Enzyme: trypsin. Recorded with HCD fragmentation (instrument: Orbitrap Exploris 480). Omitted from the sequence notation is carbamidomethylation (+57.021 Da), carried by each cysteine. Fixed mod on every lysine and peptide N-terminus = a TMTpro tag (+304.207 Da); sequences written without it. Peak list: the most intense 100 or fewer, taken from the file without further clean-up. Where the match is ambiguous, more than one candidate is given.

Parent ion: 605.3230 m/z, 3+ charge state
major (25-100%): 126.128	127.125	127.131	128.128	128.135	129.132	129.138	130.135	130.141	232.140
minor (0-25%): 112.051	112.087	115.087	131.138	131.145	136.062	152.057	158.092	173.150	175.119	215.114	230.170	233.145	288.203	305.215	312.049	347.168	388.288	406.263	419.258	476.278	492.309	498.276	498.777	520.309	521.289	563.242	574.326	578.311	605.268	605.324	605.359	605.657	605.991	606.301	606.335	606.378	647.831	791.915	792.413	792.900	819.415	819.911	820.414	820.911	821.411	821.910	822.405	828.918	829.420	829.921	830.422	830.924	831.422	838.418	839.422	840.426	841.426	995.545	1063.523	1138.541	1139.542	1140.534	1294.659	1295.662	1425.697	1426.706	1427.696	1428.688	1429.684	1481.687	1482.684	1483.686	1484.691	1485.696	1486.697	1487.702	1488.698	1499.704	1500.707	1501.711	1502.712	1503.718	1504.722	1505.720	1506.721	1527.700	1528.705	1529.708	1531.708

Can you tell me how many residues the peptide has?
It has 11 residues.

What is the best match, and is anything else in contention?
NTPSDKSEDGR - 99%

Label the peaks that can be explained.
immonium R-NH3 = 112.087 | reporter = 126.128 | reporter = 127.125 | reporter = 127.131 | reporter = 128.128 | reporter = 128.135 | reporter = 129.132 | reporter = 129.138 | reporter = 130.135 | reporter = 130.141 | reporter = 131.138 | reporter = 131.145 | y1-NH3 = 158.092 | y1 = 175.119 | y2-NH3 = 215.114 | y2 = 232.140 | y2 isotope = 233.145 | whole tag = 305.215 | y3 = 347.168 | b1 = 419.258 | a2 = 492.309 | y6 2+ = 498.276 | y6 2+ isotope = 498.777 | b2 = 520.309 | y5 = 563.242 | prec 3+ = 605.324 | prec 3+ isotope = 605.657 | prec 3+ 2nd isotope = 605.991 | y9 2+ = 647.831 | b9 2+ = 791.915 | b9 2+ isotope = 792.413 | b5 = 819.415 | b5 isotope = 820.414 | y6 = 995.545 | y9 = 1294.659 | y9 isotope = 1295.662

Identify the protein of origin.
Transmembrane protein 70, mitochondrial (TMEM70, Q9BUB7), residues 83 to 93.

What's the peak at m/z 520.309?
The peak at m/z 520.309 is b2: the first 2 residues (NT), charge 1+.

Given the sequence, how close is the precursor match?
We calculate m/z 605.3227, so the error is +0.5 ppm.

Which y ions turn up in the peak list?
y1, y2, y3, y5, y6 and y9.